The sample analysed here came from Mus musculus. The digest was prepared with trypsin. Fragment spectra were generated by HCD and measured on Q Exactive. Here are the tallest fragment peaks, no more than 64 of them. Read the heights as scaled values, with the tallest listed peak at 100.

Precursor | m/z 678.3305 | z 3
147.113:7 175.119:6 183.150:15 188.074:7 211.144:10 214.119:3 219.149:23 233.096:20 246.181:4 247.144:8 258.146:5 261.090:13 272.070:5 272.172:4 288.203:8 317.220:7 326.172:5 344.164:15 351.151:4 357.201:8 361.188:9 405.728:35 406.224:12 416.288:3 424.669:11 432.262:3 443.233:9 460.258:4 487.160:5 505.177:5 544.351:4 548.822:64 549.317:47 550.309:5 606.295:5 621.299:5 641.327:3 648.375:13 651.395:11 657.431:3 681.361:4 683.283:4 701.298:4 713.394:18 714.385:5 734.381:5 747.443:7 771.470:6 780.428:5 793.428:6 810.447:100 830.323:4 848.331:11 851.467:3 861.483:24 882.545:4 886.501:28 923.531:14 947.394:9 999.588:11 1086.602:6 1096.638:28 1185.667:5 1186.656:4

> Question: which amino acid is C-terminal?
R, that is, arginine.

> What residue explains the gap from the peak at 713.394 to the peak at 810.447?
The two peaks differ by 97.053; this matches proline (P), residue mass 97.053.

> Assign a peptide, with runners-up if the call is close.
- EC(cam)SQPVM(ox)VYIPPQAELR (0.99)

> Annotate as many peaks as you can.
810.45: y7 | 405.73: y7^2+ | 713.39: y6 | 344.16: PVM(ox) internal | 923.53: y8 | 848.33: b7 | 443.23: PVM(ox)V internal | 947.39: b8 | 357.20: y6^2+ | 288.20: y2 | 175.12: y1 | 793.43: y7-NH3 | 1086.60: y9 | 487.16: b4-H2O | 1185.67: y10 | 272.07: b2-H2O | 505.18: b4 | 606.30: PVM(ox)VY internal | 683.28: b6-H2O | 701.30: b6 | 830.32: b7-H2O

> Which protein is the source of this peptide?
Acetyl-CoA carboxylase 1 (Acaca, Q5SWU9), residues 2072 to 2088.